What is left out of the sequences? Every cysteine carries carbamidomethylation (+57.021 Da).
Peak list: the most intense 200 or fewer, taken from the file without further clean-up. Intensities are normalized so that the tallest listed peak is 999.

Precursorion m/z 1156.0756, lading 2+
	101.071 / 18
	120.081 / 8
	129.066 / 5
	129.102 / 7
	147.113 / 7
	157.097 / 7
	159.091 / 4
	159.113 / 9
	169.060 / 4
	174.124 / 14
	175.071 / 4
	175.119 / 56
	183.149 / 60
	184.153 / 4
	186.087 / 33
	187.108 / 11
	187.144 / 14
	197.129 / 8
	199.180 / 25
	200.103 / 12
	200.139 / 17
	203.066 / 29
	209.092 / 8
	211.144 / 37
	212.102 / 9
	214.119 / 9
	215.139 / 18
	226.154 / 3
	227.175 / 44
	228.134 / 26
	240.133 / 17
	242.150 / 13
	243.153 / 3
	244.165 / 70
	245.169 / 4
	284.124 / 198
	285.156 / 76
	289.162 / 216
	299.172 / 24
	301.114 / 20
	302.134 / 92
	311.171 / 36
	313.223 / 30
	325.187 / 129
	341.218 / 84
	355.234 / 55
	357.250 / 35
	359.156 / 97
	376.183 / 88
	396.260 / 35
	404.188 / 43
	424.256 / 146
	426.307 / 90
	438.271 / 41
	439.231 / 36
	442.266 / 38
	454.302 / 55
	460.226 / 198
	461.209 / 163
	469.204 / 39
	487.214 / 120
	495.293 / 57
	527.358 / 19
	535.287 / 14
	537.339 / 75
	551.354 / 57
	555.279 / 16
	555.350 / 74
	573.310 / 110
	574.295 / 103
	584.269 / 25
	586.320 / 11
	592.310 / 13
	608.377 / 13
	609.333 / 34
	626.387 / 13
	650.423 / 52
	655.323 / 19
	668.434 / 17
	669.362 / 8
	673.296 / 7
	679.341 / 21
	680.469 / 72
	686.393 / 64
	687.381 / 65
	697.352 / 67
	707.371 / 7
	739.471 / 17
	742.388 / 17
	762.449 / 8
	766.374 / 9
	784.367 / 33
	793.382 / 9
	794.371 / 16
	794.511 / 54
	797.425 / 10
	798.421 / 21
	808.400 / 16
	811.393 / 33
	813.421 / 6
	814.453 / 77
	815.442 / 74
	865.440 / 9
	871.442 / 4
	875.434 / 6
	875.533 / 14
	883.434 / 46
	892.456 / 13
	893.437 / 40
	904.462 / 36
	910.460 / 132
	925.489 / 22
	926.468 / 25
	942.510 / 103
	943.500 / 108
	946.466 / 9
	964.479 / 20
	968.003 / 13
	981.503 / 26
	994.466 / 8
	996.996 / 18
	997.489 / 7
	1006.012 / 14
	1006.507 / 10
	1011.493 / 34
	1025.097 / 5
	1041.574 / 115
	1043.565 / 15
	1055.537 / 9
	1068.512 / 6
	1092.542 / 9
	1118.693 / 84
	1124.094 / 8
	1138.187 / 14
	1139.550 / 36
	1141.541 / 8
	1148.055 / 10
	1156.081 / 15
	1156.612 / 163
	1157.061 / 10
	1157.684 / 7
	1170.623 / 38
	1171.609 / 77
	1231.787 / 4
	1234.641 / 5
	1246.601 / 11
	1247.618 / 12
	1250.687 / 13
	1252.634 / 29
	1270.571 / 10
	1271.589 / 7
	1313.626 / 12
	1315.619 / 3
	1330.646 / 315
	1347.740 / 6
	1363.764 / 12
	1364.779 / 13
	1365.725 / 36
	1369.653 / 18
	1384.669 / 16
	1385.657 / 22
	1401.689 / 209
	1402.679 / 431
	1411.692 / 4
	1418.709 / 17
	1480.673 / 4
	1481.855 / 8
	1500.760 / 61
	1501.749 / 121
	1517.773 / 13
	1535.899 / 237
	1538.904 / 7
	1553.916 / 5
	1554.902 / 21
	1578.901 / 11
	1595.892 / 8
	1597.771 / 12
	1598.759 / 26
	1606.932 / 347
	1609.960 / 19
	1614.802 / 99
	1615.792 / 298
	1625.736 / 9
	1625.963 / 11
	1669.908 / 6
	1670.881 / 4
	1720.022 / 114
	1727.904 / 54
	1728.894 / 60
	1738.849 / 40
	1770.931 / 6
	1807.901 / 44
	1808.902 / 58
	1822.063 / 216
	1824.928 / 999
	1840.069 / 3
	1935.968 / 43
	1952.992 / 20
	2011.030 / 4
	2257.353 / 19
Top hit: DSVGQPINVACEVQQLLGNNR
Assignment confidence: 0.99
Other candidates: -
Intensity explained: 50%
Bonds covered: 18 of 20
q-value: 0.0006
Precursor neutral mass: 2310.137 Da
Residues whose order the peaks leave open: D1-S2, G18-N19
Annotated peaks: 101.071 imm. Q, 129.102 int(VG-CO), 157.097 int(VG), 159.113 int(SV-CO), 175.071 a2, 175.119 y1, 183.149 int(PI-CO), 184.153 int(PI-CO) M+1, 186.087 int(GQ), 187.108 int(SV), 199.180 int(LL-CO), 200.139 int(IN-CO), 203.066 b2, 211.144 int(PI), 214.119 int(NV), 227.175 int(LL), 228.134 int(IN), 242.150 int(QL), 243.153 int(QL) M+1, 284.124 b3-H2O, 285.156 int(VGQ), 289.162 y2, 302.134 b3, 325.187 int(PIN), 355.234 int(QLL), 359.156 b4, 424.256 int(PINV), 460.226 y4, 469.204 b5-H2O, 487.214 b5, 495.293 int(PINVA), 573.310 y5, 584.269 b6, 655.323 int(PINVAC), 669.362 y6-NH3, 679.341 b7-H2O, 686.393 y6, 697.352 b7, 793.382 b8-H2O, 794.371 b8-NH3, 797.425 y7-NH3, 811.393 b8, 814.453 y7, 892.456 b9-H2O, 893.437 b9-NH3, 904.462 y16-NH3 2+, 910.460 b9, 925.489 y8-NH3, 942.510 y8, 964.479 b10-NH3, 968.003 y17-H2O 2+, 981.503 b10, 996.996 y18-NH3 2+, 997.489 y18-NH3 2+ M+1, 1041.574 y9, 1156.081 parent 2+, 1170.623 y10, 1270.571 b12, 1313.626 y11-NH3, 1330.646 y11, 1369.653 b13, 1384.669 y12-NH3, 1401.689 y12, 1480.673 b14-NH3, 1500.760 y13, 1597.771 y14-NH3, 1614.802 y14, 1738.849 b16, 1807.901 y16-NH3, 1808.902 y16-NH3 M+1, 1824.928 y16, 1935.968 y17-NH3, 1952.992 y17

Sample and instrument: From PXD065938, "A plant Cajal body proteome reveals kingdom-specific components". Organism of origin: Nicotiana benthamiana. Experimental condition: material: leaf nuclear fractions and isolated Cajal bodies; extract: fluorescence-activated sorted nuclei and particles, crosslink reversed; method: label-free, Orbitrap Exploris 480, top20 HCD; pooled peak list. Protein digestion was performed with trypsin. Fragment m/z values are singly charged equivalents where a charge could be assigned, and as recorded otherwise.